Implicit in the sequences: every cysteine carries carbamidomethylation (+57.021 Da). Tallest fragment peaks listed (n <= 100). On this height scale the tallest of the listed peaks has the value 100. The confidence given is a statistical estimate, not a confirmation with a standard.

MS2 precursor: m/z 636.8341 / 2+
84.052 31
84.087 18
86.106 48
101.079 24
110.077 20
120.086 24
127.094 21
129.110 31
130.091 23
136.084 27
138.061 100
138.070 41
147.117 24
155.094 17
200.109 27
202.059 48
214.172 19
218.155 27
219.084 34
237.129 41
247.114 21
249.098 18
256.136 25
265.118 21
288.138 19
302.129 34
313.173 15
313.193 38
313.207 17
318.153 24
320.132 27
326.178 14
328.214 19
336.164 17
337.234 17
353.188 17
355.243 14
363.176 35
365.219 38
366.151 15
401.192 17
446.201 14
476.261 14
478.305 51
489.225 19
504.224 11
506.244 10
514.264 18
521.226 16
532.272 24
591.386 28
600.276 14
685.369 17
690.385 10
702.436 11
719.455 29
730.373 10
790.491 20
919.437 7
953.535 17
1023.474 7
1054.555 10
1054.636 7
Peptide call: AM[+15.9949]TYAQLLFAK, very high, 99%
Monoisotopic mass: 1271.6584 Da
Error: -3.7 ppm
Bond coverage: 9 of 10
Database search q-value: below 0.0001
Measured neutral mass: 1271.654 Da
Fragment annotation:
  130.09 y1-NH3
  147.12 y1
  218.16 y2
  219.08 b2
  256.14 b3-CH4SO
  302.13 b3-H2O
  313.19 int(AQL)
  318.15 int(TYA-H2O)
  320.13 b3
  336.16 int(TYA)
  355.24 int(QLL)
  363.18 int(YAQ)
  365.22 y3
  476.26 int(YAQL)
  478.31 y4
  591.39 y5
  702.44 y6-NH3
  719.46 y6
  790.49 y7
  953.54 y8
  1054.56 y9

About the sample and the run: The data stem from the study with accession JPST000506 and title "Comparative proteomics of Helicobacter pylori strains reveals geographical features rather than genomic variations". Experimental condition: organism: Helicobacter pylori. Protein cleavage by trypsin.